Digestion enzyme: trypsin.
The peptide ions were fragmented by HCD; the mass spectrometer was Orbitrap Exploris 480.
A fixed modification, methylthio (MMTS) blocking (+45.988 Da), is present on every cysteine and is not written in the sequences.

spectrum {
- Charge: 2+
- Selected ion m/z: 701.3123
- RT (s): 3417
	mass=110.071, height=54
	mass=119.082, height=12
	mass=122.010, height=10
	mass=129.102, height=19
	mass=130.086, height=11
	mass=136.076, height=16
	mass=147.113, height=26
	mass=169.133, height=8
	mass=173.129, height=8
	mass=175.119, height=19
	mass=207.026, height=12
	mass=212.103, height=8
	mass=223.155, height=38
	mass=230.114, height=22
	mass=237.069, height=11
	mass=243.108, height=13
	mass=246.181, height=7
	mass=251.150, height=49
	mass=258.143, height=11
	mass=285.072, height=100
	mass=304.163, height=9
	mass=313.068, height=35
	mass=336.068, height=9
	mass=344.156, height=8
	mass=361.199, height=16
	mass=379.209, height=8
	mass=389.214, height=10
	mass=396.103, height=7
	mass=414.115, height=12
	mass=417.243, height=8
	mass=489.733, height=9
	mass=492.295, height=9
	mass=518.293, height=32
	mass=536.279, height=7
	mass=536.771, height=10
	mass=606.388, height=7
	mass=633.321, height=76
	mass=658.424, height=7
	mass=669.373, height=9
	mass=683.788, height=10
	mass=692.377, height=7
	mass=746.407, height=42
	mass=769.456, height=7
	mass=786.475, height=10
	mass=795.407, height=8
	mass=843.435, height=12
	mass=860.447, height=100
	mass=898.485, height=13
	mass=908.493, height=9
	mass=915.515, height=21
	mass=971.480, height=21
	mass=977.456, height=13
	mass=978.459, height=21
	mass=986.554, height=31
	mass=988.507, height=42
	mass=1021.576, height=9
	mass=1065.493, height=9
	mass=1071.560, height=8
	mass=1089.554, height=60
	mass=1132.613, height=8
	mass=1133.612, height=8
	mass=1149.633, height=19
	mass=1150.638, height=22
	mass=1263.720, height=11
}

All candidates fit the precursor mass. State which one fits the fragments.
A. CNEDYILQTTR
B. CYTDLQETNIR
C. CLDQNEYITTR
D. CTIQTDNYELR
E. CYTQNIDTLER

It is E, CYTQNIDTLER. Number of matched b and y ions: 1 for A, 5 for B, 1 for C, 2 for D and 11 for E.

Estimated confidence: very strong
Fragment matches: a1 122.01, immonium Y 136.08, y1 175.12, internal TQ-H2O 212.10, internal TQ 230.11, internal QN 243.11, a2 285.07, y2 304.16, b2 313.07, internal TQN 344.16, b3-H2O 396.10, b3 414.12, y3 417.24, y4 518.29, y9-H2O^2 536.28, y9-NH3^2 536.77, y5 633.32, y6 746.41, y7 860.45, y8-NH3 971.48, y8 988.51, y9 1089.55